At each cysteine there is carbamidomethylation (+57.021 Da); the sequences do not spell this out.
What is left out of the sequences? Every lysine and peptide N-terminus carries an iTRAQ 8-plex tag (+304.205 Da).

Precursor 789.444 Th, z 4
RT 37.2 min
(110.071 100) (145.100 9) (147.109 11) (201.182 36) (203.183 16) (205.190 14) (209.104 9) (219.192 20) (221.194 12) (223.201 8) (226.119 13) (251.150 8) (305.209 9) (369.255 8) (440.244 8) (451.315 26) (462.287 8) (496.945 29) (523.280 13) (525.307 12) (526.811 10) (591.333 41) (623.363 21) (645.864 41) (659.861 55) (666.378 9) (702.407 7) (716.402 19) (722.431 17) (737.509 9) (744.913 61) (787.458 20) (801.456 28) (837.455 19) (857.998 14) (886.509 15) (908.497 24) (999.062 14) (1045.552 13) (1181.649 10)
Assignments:
y1 +K 451.32
y3 +GD 623.36
y4 +V 722.43
y5 +D 837.46
y6 +A 908.50
y7 +H 1045.55
y7(2+) 523.28
b1 +K 737.51
b1(2+) 369.26
b3(2+) +GE 462.29
b4(2+) +E 526.81
b5 +E 1181.65
b5(2+) 591.33
b6(2+) +H 659.86
b6(3+) 440.24
b7(2+) +L 716.40
b8(2+) +G 744.91
b8(3+) 496.95
b9(2+) +I 801.46
b10(2+) +L 858.00
b11(2+) +G 886.51
b13(2+) +PQ 999.06
b13(3+) 666.38
internal-HA 209.10
internal-PQ 226.12
internal-HL 251.15
immonium H 110.07
cleaved tag 305.21
Interpretation: KGEEEHLGILGPQLHADVGDK, probability 99%
Modified residues: only the fixed ones
Intensity explained: 75%
Cleavages seen: 17 of 20
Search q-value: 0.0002
Residues whose order the peaks leave open: G2-E3, P12-Q13, G19-D20

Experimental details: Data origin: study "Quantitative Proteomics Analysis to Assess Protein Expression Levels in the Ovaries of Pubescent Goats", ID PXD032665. Sample source (organism): Capra hircus. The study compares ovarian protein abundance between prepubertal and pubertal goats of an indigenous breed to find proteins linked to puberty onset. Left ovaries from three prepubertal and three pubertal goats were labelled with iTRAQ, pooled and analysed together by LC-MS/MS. The sample: strain: Anhui white goat; material: ovary; itraq mix: prepubertal and pubertal ovaries. The digestion used trypsin. Data acquired on Q Exactive HF.